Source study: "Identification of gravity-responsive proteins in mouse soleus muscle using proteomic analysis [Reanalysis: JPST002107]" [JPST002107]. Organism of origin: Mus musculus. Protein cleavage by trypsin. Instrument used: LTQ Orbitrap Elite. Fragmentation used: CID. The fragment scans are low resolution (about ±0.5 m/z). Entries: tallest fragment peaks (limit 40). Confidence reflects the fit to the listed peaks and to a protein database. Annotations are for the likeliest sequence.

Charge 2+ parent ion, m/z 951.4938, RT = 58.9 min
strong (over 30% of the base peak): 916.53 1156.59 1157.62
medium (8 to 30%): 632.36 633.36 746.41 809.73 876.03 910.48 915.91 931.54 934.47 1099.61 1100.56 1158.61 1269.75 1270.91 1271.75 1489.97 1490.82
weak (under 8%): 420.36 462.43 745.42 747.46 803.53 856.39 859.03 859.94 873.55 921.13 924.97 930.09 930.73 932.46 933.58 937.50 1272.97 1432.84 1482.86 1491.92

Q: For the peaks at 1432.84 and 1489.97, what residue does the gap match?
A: It works out to 57.13, which fits glycine (G) (residue mass 57.02).

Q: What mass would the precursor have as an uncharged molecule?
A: Taking the proton mass 1.00728 off the m/z and then multiplying by 2 gives 1900.973 Da.

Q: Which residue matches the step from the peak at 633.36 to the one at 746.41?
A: A gap of 113.05 fits leucine or isoleucine (L/I), residue mass 113.08.

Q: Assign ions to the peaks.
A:
- 420.36: y3
- 632.36: y5
- 633.36: b6
- 745.42: y6
- 746.41: b7
- 747.46: b7 iso1
- 803.53: b8
- 809.73: y14++
- 856.39: y7-NH3
- 859.03: y15++
- 873.55: y7
- 915.91: y16++
- 1099.61: y9
- 1100.56: y9 iso1
- 1156.59: y10
- 1269.75: y11
- 1270.91: b12
- 1271.75: b12 iso1
- 1432.84: y12
- 1482.86: b14
- 1489.97: y13
- 1490.82: y13 iso1

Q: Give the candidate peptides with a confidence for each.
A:
#1 ANVKGYLGPEQLPDC[Carbamidomethyl]LK (prob. 0.99)

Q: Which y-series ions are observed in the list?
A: y3, y5, y6, y7, y9, y10, y11, y12, y13, y14, y15 and y16.

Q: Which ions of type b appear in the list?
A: b6, b7, b8, b12 and b14.

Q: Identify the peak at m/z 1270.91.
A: Peak at m/z 1270.91, assigned b12: the first 12 residues (ANVKGYLGPEQL), charge 1+.

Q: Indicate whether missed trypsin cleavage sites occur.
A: It contains 1, located after K4.